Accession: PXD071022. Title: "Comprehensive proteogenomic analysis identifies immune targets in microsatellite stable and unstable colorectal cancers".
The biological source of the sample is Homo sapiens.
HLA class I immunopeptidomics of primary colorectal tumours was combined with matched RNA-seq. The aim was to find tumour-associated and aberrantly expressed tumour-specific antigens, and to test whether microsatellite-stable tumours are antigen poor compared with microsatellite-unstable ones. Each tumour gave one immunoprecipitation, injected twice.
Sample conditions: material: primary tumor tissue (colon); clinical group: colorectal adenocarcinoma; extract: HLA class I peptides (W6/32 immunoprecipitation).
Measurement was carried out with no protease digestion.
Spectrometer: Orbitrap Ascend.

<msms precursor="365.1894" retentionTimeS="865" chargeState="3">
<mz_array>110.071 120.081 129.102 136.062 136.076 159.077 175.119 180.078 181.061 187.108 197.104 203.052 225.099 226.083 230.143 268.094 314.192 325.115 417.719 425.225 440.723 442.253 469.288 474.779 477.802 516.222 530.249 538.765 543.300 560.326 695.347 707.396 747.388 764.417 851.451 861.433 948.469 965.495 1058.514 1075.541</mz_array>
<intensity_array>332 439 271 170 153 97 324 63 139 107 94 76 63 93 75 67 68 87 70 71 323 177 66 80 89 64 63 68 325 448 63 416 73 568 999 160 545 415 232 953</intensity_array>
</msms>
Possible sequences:
- QNSGFTQRR: 99%
PTMs: none
Elemental formula: C44H72N18O15
Theoretical neutral mass: 1092.5425 Da
Precursor error: +3.6 ppm
Explained intensity: 57%
Backbone bonds with an ion: 7 of 8
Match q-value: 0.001
Species: Homo sapiens
Neutral mass: 1092.546 Da
Explained peaks: 175.119 y1, 230.143 y3++, 560.326 y4, 707.396 y5, 764.417 y6, 851.451 y7, 965.495 y8, 314.192 y2-NH3, 442.253 y3-NH3, 543.300 y4-NH3, 747.388 y6-NH3, 417.719 y7-NH3++, 948.469 y8-NH3, 225.099 b2-H2O, 226.083 b2-NH3, 516.222 b5-H2O, 120.081 F immonium